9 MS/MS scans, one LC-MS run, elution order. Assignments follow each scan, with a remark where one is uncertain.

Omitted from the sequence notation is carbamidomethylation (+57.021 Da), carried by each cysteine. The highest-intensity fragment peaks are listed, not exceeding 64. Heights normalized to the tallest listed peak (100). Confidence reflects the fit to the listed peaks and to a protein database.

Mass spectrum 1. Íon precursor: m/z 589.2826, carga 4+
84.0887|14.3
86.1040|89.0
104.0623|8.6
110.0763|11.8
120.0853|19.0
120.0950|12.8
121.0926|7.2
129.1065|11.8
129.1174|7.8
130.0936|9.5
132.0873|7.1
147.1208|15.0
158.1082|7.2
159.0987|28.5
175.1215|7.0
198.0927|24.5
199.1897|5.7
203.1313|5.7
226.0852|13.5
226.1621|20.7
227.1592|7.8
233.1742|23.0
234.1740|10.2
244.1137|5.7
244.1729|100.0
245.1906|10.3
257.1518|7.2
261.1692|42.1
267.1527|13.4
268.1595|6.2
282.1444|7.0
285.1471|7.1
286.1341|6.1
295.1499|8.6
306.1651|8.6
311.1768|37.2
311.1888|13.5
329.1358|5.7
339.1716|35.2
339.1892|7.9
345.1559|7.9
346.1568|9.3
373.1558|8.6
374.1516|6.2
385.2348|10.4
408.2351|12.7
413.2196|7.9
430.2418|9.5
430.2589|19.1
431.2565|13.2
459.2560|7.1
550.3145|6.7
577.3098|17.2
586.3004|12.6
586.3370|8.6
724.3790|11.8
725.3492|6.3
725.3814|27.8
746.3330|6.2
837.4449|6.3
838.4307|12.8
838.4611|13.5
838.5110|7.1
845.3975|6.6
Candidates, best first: unassigned
Observed mass: 2353.101 Da

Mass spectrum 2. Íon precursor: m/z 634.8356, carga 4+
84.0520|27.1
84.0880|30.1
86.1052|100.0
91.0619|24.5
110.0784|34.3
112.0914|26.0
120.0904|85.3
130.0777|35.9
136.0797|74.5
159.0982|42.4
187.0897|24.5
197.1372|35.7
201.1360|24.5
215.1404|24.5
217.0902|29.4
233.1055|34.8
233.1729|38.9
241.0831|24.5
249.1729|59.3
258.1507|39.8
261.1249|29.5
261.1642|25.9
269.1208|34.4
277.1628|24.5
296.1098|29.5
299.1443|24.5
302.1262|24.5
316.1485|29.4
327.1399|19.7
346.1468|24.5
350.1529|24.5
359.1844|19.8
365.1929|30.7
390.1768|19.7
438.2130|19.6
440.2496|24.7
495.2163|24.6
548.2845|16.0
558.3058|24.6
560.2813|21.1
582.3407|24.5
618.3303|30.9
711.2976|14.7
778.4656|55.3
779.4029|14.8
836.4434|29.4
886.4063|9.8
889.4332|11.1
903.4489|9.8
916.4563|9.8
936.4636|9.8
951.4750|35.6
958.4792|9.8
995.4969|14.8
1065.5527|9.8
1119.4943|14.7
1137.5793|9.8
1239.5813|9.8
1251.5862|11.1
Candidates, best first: no reliable match
Observed mass: 2535.313 Da

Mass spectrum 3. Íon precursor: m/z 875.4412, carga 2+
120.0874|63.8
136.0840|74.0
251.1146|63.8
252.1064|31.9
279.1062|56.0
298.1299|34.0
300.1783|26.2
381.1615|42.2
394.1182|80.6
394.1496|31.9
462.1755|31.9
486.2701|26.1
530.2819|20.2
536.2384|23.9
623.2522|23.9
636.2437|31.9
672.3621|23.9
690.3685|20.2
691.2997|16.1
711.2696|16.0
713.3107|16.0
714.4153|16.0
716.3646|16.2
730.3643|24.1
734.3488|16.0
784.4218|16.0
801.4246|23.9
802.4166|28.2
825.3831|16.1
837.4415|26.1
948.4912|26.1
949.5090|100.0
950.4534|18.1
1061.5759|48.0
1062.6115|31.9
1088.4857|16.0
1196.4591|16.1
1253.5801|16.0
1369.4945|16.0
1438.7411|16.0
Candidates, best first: not identified
Observed mass: 1748.868 Da

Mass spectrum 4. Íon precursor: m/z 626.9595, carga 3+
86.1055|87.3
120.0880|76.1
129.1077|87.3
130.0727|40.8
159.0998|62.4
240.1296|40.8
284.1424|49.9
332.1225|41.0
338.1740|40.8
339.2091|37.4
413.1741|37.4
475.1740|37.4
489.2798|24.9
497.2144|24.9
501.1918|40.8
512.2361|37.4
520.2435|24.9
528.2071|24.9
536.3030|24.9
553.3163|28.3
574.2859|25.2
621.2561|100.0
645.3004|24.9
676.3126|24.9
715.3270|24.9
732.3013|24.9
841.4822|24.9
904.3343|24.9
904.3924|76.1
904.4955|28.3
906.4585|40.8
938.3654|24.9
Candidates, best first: no confident match
Observed mass: 1877.857 Da

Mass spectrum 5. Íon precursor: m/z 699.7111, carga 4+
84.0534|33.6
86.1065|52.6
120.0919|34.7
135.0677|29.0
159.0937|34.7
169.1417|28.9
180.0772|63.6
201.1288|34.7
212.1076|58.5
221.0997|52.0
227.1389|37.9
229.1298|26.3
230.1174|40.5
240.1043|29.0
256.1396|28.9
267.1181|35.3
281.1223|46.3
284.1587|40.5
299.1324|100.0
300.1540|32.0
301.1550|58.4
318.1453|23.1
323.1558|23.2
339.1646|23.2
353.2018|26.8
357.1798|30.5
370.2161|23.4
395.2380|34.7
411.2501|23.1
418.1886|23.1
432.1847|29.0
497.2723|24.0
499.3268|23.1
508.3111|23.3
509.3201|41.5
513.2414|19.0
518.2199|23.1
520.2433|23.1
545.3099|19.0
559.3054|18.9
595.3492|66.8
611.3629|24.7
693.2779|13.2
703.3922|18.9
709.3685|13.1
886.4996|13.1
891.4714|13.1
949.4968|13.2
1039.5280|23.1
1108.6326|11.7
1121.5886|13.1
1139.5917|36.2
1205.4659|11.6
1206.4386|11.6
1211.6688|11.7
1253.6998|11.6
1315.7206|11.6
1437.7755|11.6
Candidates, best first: not identified
Observed mass: 2794.815 Da

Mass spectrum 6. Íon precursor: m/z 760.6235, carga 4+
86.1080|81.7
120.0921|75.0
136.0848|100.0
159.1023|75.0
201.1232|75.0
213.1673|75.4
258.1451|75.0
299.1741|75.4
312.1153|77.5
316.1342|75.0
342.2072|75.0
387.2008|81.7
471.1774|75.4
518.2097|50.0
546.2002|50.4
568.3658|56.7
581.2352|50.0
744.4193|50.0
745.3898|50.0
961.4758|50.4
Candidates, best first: no confident match
Observed mass: 3038.465 Da

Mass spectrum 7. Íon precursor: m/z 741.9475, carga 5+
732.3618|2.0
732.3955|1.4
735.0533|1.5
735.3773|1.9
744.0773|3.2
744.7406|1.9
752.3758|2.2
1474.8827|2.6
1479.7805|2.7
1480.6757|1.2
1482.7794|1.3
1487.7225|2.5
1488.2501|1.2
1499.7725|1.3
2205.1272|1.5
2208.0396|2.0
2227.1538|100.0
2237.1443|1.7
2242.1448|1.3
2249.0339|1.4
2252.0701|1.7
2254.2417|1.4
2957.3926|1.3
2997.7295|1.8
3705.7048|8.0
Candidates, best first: no confident match
Observed mass: 3704.701 Da

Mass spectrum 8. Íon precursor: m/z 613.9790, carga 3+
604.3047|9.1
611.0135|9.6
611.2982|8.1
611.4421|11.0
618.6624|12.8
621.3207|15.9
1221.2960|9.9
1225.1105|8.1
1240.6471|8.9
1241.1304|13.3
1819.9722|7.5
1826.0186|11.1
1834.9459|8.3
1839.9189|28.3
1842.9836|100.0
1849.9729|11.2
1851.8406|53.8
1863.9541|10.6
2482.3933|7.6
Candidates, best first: unknown
Observed mass: 1838.915 Da

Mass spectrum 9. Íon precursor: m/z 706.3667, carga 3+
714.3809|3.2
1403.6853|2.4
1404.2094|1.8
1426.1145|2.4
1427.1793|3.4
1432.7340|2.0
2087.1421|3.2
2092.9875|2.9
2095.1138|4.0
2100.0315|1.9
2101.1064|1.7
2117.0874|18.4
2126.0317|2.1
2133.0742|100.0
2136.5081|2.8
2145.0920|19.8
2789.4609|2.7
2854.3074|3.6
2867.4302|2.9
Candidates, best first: unassigned
Observed mass: 2116.078 Da

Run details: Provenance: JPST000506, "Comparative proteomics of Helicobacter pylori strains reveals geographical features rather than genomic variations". The sample: organism: Helicobacter pylori. Cleavage enzyme: trypsin.